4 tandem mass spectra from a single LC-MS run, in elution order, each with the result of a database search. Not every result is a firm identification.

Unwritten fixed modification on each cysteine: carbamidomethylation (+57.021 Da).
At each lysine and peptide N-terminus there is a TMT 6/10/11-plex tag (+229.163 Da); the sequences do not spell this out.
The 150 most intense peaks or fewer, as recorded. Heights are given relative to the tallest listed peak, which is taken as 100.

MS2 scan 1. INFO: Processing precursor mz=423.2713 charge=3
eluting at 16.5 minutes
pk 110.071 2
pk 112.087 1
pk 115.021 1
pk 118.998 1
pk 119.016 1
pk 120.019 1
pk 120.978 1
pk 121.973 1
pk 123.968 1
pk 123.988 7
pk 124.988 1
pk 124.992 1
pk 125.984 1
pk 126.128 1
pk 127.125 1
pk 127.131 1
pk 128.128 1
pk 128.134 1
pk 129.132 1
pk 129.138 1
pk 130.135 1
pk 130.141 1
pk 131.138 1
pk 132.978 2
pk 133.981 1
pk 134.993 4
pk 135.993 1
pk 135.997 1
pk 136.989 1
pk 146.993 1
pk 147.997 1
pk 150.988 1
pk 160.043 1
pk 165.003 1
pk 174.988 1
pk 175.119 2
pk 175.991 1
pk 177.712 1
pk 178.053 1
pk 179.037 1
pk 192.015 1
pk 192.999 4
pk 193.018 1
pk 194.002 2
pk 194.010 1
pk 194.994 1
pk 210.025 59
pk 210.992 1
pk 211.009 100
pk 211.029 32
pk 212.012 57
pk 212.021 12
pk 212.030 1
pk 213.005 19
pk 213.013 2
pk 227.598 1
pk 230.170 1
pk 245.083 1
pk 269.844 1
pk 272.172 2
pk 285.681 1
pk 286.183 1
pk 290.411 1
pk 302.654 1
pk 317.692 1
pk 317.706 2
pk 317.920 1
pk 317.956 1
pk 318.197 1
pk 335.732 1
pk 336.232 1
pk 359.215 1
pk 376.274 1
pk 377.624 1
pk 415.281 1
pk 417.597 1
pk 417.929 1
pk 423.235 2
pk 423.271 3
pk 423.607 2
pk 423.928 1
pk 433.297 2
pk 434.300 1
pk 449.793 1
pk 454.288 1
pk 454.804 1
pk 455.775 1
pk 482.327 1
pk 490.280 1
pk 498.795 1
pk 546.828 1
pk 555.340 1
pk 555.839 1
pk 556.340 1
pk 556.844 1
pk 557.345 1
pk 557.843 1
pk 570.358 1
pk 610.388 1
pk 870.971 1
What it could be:
1. RLQAHGK	0.60
2. anything else	0.40
Peak labels:
| m/z | ion |
|---|---|
| 110.071 | immonium H |
| 112.087 | immonium R-NH3 |
| 126.128 | reporter |
| 127.125 | reporter |
| 127.131 | reporter |
| 128.128 | reporter |
| 128.134 | reporter |
| 129.132 | reporter |
| 129.138 | reporter |
| 130.135 | reporter |
| 130.141 | reporter |
| 131.138 | reporter |
| 230.170 | intact tag |
| 285.681 | y3 2+ |
| 376.274 | y1 |
| 417.597 | precursor-NH3 3+ |
| 417.929 | precursor-NH3 3+ isotope |
| 423.271 | precursor 3+ |
| 423.607 | precursor 3+ isotope |
| 433.297 | y2 |
| 434.300 | y2 isotope |
| 482.327 | b2-NH3 |
| 570.358 | y3 |
| 610.388 | b3-NH3 |

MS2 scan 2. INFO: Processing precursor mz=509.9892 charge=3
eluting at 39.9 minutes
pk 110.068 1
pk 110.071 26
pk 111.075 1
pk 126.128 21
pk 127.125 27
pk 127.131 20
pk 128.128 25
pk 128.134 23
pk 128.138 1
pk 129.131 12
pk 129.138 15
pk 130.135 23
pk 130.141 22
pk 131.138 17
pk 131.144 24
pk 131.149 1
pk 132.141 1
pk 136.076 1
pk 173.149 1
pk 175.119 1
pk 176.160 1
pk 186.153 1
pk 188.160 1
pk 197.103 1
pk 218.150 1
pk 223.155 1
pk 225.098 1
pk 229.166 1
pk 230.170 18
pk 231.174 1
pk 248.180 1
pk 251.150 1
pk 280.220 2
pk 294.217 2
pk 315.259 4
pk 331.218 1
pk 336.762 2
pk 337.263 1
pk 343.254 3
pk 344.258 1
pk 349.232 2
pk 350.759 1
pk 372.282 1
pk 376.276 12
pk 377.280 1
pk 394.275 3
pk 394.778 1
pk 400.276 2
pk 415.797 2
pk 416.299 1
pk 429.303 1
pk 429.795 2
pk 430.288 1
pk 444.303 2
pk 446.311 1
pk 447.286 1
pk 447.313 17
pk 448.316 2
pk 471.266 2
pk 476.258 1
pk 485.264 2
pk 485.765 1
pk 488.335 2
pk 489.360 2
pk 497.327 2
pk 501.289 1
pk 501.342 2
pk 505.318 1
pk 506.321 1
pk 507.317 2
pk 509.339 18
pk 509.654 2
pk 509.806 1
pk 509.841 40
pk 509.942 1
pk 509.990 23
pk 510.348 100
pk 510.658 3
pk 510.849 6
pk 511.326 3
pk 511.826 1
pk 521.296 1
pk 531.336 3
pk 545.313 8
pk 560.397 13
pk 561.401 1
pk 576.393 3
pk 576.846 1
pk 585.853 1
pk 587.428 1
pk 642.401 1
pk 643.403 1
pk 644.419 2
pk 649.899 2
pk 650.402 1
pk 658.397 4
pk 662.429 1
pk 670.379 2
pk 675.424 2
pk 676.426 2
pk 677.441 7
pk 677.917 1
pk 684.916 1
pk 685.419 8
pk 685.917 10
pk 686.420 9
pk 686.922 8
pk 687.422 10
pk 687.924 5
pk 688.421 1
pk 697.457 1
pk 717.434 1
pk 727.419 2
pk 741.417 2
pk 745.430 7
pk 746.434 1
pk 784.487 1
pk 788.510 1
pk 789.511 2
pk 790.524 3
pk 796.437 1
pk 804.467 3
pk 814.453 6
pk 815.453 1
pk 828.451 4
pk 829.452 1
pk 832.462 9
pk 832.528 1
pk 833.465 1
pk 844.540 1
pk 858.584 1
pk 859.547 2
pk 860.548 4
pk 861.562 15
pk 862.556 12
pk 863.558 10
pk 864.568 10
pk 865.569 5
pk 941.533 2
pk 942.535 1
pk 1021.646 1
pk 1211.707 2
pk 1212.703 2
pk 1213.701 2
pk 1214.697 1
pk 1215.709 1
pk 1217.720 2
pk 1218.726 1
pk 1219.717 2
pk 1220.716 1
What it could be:
1. KISAYMK	0.90
Calculated mass: 1526.9463 Da; Mass error: -0.4 ppm; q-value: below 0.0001
Peak labels:
| m/z | ion |
|---|---|
| 126.128 | reporter |
| 127.125 | reporter |
| 127.131 | reporter |
| 128.128 | reporter |
| 128.134 | reporter |
| 128.138 | reporter |
| 129.131 | reporter |
| 129.138 | reporter |
| 130.135 | reporter |
| 130.141 | reporter |
| 131.138 | reporter |
| 131.144 | reporter |
| 131.149 | reporter |
| 132.141 | reporter isotope |
| 136.076 | immonium Y |
| 230.170 | intact tag |
| 231.174 | intact tag isotope |
| 294.217 | b1 2+ |
| 350.759 | b2 2+ |
| 376.276 | y1 |
| 377.280 | y1 isotope |
| 394.275 | b3 2+ |
| 394.778 | b3 2+ isotope |
| 429.795 | b4 2+ |
| 471.266 | y6 2+ |
| 507.317 | y2 |
| 509.990 | precursor 3+ |
| 576.846 | b6 2+ |
| 587.428 | b1 |
| 670.379 | y3 |
| 741.417 | y4 |
| 828.451 | y5 |
| 829.452 | y5 isotope |
| 858.584 | b4 |
| 941.533 | y6 |
| 942.535 | y6 isotope |
| 1021.646 | b5 |

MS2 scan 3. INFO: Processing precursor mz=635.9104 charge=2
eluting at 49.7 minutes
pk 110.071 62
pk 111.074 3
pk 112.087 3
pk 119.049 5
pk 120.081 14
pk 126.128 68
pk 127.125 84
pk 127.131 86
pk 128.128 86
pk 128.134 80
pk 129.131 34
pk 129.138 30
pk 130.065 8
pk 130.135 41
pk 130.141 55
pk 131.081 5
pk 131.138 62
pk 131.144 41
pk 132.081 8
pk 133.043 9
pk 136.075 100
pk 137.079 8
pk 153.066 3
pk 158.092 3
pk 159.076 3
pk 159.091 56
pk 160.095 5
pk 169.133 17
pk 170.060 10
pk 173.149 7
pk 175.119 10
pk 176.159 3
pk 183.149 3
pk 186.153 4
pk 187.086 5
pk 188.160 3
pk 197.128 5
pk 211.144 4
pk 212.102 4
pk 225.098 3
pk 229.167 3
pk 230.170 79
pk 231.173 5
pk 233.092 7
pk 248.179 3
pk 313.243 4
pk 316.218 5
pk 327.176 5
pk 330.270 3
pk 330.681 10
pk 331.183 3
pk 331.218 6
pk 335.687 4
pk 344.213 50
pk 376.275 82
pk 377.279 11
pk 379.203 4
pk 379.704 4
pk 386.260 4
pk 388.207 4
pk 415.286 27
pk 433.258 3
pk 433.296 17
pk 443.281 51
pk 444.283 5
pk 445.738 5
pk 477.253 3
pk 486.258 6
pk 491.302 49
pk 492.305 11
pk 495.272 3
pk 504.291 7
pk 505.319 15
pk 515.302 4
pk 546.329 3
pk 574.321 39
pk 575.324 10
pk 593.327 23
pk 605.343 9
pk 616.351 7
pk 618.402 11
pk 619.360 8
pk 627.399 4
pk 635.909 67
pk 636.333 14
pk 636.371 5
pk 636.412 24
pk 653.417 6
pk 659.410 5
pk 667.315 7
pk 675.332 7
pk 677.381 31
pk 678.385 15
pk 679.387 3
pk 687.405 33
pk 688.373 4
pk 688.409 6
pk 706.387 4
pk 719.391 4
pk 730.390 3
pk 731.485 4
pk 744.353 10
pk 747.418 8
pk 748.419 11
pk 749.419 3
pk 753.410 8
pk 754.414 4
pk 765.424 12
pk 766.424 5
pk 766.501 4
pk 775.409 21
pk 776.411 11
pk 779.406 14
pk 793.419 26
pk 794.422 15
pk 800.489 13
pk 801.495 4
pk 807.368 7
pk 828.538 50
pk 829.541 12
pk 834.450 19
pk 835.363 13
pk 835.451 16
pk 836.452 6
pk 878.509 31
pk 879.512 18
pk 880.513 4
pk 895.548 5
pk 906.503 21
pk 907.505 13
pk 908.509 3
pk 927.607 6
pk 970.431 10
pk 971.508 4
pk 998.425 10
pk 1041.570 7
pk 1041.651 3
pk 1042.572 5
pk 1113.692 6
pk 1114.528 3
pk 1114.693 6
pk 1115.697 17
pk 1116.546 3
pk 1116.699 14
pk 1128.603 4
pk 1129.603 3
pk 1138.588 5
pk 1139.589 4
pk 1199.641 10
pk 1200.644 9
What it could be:
1. NVPLLEK	0.99
Calculated mass: 1269.8062 Da; Mass error: +0.0 ppm; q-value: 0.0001; Organism: Mus musculus
Peak labels:
| m/z | ion |
|---|---|
| 126.128 | reporter |
| 127.125 | reporter |
| 127.131 | reporter |
| 128.128 | reporter |
| 128.134 | reporter |
| 129.131 | reporter |
| 129.138 | reporter |
| 130.135 | reporter |
| 130.141 | reporter |
| 131.138 | reporter |
| 131.144 | reporter |
| 230.170 | intact tag |
| 231.173 | intact tag isotope |
| 316.218 | a1 |
| 344.213 | b1 |
| 376.275 | y1 |
| 377.279 | y1 isotope |
| 415.286 | a2 |
| 443.281 | b2 |
| 444.283 | b2 isotope |
| 505.319 | y2 |
| 618.402 | y3 |
| 627.399 | precursor-NH3 2+ |
| 635.909 | precursor 2+ |
| 636.412 | precursor 2+ isotope |
| 653.417 | b4 |
| 731.485 | y4 |
| 766.501 | b5 |
| 828.538 | y5 |
| 829.541 | y5 isotope |
| 895.548 | b6 |
| 927.607 | y6 |
Probably co-isolated: NVMLLPVGSADDGAHSQNEK/4 at m/z 635.83, with b3 574.321, y3 619.360, b4 687.405, y4 747.418, b5 800.489, y5 834.450, y6 971.508

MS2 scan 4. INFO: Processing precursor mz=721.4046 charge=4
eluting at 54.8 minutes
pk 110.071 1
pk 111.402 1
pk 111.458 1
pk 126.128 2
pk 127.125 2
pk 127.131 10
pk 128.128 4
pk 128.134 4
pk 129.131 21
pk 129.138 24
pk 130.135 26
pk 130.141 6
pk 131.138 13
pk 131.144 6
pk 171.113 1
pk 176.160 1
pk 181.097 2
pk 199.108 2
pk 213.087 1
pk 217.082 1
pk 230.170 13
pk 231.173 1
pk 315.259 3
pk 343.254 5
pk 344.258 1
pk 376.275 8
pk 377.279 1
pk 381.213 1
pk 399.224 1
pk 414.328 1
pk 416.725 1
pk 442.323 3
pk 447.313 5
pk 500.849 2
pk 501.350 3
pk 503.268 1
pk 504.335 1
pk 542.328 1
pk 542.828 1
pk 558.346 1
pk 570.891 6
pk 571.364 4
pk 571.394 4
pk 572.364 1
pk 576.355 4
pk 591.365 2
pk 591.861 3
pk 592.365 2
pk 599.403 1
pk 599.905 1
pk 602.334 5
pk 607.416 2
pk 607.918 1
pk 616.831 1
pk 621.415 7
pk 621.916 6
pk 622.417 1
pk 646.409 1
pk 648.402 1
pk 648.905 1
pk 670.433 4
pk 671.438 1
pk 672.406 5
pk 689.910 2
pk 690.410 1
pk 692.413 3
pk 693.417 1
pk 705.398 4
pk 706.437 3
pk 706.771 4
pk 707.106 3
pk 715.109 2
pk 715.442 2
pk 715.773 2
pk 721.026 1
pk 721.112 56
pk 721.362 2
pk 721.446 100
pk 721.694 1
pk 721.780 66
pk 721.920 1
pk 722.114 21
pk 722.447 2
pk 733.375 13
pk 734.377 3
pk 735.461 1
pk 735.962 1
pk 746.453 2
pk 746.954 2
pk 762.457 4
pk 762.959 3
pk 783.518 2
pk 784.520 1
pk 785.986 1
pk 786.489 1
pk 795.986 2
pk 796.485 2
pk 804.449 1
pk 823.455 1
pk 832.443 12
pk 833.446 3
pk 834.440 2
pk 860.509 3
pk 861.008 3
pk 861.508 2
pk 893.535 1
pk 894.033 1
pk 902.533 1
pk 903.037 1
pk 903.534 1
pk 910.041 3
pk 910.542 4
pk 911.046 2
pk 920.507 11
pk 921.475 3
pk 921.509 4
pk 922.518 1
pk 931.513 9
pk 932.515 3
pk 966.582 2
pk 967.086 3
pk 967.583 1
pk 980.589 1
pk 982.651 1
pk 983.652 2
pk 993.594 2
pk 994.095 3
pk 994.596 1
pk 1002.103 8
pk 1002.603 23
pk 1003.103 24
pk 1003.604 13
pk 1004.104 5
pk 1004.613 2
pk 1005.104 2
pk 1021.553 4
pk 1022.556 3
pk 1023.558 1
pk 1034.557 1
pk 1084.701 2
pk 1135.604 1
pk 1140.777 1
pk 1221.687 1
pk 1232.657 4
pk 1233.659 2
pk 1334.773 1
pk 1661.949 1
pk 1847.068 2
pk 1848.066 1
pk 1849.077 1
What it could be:
1. RLVGQGATAVLLDVPDSEGEAQAK	0.90
Calculated mass: 2881.5915 Da; Mass error: -0.8 ppm; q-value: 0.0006; Organism: Mus musculus
Peak labels:
| m/z | ion |
|---|---|
| 126.128 | reporter |
| 127.125 | reporter |
| 127.131 | reporter |
| 128.128 | reporter |
| 128.134 | reporter |
| 129.131 | reporter |
| 129.138 | reporter |
| 130.135 | reporter |
| 130.141 | reporter |
| 131.138 | reporter |
| 131.144 | reporter |
| 230.170 | intact tag |
| 231.173 | intact tag isotope |
| 376.275 | y1 |
| 377.279 | y1 isotope |
| 447.313 | y2 |
| 542.328 | b9 2+ |
| 542.828 | b9 2+ isotope |
| 558.346 | y3-NH3 |
| 591.861 | b10 2+ |
| 592.365 | b10 2+ isotope |
| 646.409 | y4 |
| 648.402 | b11 2+ |
| 648.905 | b11 2+ isotope |
| 762.457 | b13 2+ |
| 762.959 | b13 2+ isotope |
Probably co-isolated: GESVMVVPTLSEEEAK/3 at m/z 721.73, with b3 503.268, y3 576.355, b4 602.334, y4 705.398, b5 733.375, b6 832.443, y5 834.440, y6 921.475, b7 931.513, y7 1034.557, y8 1135.604, y9 1232.657

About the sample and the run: This sample is of Mus musculus origin. Experimental condition: strain: C57BL/6N; sex: male and female mixed in TMT set. The peptides result from digestion with trypsin. Precursors were fragmented using HCD; instrument: Orbitrap Exploris 240.